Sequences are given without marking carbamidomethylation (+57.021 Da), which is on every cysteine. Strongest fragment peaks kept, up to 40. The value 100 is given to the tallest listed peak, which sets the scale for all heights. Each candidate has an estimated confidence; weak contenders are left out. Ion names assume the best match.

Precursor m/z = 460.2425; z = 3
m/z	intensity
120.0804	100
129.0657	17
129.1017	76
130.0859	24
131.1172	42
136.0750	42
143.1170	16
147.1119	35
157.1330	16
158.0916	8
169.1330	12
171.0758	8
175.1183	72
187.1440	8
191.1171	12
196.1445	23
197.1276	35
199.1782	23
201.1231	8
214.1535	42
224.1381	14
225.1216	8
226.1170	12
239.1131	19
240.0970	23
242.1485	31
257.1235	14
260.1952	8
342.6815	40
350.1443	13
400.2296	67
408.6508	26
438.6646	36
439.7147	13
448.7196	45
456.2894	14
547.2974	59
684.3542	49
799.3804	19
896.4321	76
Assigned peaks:
175.1183 → y1
400.2296 → y4
547.2974 → y5
684.3542 → y6
342.6815 → y6²⁺
799.3804 → y7
896.4321 → y8
448.7196 → y8²⁺
242.1485 → b2
158.0916 → y1-NH3
439.7147 → y8-H2O²⁺
224.1381 → b2-H2O
225.1216 → b2-NH3
214.1535 → a2
226.1170 → int GPA
257.1235 → int QQ
350.1443 → int PDH
120.0804 → imm. F
Assignment: IQQLPDHFGPAR
ID confidence: 99%
Mods: none | Molecular formula: C62H95N19O17 | Backbone bonds with an ion: 7 of 11 | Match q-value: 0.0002 | Protein: Polycomb protein SCMH1 (Scmh1, Q8K214) | Location: 377-388 | Residues whose order the peaks leave open: I1-Q2, Q3-L4, G9-A11

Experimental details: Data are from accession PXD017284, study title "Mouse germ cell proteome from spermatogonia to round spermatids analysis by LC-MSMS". Sample source (organism): Mus musculus. The sample: material: male germ cells; fraction: fraction 3. For digestion, trypsin was used. Spectra were recorded on Q Exactive HF using HCD fragmentation.